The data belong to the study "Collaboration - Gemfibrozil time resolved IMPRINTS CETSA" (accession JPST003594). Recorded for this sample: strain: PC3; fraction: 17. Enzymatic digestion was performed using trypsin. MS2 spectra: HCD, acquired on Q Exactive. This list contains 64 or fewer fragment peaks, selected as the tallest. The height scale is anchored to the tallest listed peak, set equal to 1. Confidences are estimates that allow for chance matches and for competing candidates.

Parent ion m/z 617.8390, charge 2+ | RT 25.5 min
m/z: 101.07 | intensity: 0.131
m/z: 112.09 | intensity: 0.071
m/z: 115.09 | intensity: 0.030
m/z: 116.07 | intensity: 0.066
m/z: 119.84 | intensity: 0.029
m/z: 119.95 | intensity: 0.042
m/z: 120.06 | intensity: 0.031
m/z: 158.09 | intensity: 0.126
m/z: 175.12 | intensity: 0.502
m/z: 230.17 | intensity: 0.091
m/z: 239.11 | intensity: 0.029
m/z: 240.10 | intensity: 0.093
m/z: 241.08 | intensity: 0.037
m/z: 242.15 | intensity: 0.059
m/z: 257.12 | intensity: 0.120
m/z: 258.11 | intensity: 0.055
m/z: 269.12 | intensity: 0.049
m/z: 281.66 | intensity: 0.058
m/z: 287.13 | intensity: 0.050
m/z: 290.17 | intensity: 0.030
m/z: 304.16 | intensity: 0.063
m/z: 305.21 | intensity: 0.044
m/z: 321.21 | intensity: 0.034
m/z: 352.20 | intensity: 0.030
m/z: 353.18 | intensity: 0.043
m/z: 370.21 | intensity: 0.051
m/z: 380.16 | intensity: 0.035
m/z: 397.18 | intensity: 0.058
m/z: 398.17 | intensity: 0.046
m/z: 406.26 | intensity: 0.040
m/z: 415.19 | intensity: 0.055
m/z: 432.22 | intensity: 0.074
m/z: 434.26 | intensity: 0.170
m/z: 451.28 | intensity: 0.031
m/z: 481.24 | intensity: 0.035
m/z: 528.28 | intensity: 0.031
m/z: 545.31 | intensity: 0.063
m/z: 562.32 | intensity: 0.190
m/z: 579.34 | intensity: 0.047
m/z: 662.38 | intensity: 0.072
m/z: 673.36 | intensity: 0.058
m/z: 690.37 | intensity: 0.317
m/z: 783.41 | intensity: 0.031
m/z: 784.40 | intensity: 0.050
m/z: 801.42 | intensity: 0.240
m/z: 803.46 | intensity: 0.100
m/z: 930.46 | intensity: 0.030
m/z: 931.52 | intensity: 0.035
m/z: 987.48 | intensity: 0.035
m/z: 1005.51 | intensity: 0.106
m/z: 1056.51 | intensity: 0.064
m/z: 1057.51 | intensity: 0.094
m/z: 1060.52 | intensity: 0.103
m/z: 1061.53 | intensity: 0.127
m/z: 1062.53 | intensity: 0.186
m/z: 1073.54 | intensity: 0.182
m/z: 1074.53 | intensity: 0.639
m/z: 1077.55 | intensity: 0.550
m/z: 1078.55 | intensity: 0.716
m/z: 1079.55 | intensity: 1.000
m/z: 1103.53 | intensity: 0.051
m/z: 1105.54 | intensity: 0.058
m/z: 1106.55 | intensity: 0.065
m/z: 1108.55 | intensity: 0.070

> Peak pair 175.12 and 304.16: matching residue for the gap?
Taking the difference yields 129.04, in agreement with glutamate (E), residue mass 129.04.

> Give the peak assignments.
175.12 (y1+ +R), 304.16 (y2+ +E), 432.22 (y3+ +Q), 545.31 (y4+ +L), 673.36 (y5+ +Q), 801.42 (y6+ +Q), 434.26 (b1+ +[TMTpro]-E), 562.32 (b2+ +Q), 690.37 (b3+ +Q), 803.46 (b4+ +L), 931.52 (b5+ +Q), 158.09 (y1-NH3+), 287.13 (y2-NH3+), 415.19 (y3-NH3+), 528.28 (y4-NH3+), 783.41 (y6-H2O+), 784.40 (y6-NH3+), 406.26 (a1+), 662.38 (a3+), 370.21 (internal-QQL), 101.07 (immonium Q), 112.09 (immonium R-NH3), 305.21 (intact tag)

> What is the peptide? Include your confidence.
1. [TMTpro]-EQQLQER [0.99]

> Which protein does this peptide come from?
Early endosome antigen 1 (EEA1, Q15075), residues 1095 to 1101.

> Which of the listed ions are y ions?
y1, y2, y3, y4, y5 and y6.

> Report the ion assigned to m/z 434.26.
That's b1+ at m/z 434.26, in other words the first residue (E), charge 1+.

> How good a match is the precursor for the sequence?
From the calculated m/z, 617.8392, an error of -0.3 ppm follows.